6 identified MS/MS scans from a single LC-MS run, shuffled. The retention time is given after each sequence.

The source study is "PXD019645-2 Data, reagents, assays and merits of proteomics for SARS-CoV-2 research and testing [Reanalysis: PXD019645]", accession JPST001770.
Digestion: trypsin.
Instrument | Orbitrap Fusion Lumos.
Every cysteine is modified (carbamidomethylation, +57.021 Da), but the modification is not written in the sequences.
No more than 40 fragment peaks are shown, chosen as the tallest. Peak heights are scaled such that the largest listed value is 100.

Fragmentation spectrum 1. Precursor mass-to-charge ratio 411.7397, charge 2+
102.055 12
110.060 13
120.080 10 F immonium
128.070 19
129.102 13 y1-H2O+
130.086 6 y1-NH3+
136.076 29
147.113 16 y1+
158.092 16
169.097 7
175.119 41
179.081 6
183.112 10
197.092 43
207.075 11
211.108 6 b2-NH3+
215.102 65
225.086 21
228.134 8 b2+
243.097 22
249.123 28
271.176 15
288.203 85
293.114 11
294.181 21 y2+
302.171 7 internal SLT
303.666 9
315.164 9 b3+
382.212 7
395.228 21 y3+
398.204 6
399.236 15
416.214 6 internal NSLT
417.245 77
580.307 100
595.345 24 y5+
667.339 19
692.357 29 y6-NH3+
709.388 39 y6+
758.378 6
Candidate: INSLTFK
ID confidence: confident, 99%
RT (min): 7.8

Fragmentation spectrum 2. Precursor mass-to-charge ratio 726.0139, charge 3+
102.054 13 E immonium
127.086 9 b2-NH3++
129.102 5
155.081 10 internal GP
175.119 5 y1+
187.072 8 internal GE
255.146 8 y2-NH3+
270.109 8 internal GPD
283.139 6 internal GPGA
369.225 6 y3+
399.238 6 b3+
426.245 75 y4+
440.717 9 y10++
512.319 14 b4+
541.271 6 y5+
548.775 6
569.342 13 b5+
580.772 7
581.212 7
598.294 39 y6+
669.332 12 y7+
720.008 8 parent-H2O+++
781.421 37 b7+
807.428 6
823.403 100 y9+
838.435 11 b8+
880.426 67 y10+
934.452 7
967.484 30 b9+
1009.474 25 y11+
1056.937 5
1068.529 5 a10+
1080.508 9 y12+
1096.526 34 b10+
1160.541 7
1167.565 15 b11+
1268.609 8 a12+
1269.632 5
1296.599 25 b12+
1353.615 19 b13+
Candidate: LRELGPDGEEAEGPGAGDGPPR
ID confidence: confident, 99%
RT (min): 7.3

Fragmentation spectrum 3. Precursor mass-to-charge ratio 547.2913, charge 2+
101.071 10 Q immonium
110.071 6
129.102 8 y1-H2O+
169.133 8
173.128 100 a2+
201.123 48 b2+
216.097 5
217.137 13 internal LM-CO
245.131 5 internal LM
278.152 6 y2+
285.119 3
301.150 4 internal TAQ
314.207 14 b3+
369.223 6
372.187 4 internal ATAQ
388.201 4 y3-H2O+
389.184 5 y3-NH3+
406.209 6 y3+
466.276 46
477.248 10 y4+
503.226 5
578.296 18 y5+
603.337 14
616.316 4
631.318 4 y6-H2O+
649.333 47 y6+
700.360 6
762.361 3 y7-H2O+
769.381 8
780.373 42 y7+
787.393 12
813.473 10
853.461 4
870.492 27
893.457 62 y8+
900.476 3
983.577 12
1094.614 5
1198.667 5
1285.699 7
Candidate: TVLMATAQMK
ID confidence: confident, 99%
RT (min): 8.5

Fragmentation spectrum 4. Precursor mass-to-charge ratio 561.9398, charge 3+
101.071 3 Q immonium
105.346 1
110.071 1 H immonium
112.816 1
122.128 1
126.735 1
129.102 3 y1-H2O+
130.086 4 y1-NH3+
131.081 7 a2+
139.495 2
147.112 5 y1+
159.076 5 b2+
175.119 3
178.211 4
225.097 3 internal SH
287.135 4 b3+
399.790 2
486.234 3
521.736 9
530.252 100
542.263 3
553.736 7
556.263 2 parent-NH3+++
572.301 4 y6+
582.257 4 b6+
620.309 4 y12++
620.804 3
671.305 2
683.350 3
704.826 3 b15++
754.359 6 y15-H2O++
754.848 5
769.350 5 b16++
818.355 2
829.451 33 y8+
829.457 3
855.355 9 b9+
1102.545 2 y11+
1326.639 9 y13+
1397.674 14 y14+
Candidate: SAQASHSADTRPAGAEK
ID confidence: confident, 99%
RT (min): 2.3

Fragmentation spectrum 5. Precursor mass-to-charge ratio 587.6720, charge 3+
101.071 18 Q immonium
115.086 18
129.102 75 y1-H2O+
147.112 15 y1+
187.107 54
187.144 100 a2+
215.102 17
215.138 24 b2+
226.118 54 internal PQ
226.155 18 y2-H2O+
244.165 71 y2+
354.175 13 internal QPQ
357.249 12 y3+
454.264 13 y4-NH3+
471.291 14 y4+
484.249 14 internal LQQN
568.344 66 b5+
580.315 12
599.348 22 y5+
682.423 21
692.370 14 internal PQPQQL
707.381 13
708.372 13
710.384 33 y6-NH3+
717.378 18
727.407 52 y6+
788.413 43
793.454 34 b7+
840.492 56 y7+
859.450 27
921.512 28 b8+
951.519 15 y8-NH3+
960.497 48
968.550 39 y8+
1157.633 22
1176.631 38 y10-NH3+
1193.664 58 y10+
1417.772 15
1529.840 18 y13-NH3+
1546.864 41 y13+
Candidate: TLKPQPQQLQQNLPK
ID confidence: confident, 99%
RT (min): 7.5

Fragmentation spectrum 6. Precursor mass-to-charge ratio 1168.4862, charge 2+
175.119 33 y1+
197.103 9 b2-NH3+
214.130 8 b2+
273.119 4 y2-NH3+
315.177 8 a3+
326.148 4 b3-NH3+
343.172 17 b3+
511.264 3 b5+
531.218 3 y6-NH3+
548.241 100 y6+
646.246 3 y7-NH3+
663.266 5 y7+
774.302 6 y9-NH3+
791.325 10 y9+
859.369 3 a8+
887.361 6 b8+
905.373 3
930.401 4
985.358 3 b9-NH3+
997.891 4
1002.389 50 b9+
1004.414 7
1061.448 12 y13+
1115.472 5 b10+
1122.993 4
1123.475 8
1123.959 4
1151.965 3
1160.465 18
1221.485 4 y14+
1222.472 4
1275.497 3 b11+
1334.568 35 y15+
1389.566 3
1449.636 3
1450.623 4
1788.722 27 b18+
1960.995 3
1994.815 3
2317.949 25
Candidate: GREPASCEDLCGGGVGADGGGSDR
ID confidence: confident, 99%
RT (min): 5.8